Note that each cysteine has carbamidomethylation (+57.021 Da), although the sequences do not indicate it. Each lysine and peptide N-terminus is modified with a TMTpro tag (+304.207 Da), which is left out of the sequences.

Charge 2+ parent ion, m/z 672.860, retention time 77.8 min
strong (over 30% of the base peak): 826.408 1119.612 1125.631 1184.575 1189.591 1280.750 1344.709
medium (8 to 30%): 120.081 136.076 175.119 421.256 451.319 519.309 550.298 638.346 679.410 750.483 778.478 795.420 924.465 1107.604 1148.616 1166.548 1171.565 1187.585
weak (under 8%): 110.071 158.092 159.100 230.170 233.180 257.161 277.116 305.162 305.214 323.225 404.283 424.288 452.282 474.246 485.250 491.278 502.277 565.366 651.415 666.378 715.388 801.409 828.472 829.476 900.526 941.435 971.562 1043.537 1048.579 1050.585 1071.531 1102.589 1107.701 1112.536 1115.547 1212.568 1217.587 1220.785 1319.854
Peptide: VDFEEFVR [0.99]
PTMs: only the fixed ones | Monoisotopic mass: 1343.7046 Da | Intensity explained: 28% | Measured neutral mass: 1343.705 Da
Peak identities:
1344.71,parent
826.41,y6
175.12,y1
120.08,Imm-F
924.47,b5
550.30,y4
795.42,b4
519.31,b2
421.26,y3
941.44,y7
1071.53,b6
305.21,cleaved tag
666.38,b3
158.09,y1-NH3
404.28,b1
257.16,y2-NH3
1043.54,a6

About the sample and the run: The analysed material came from Rattus norvegicus. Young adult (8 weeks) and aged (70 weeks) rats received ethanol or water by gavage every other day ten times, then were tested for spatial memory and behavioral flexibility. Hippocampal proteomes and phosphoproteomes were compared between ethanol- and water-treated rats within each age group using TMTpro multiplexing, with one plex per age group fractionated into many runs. The sample: material: hippocampus; time: young adult (8 weeks old at start); tmt mix: ethanol gavage and water gavage rats; fraction: 21. Enzymatic digestion was performed using trypsin. MS instrument: Q Exactive HF.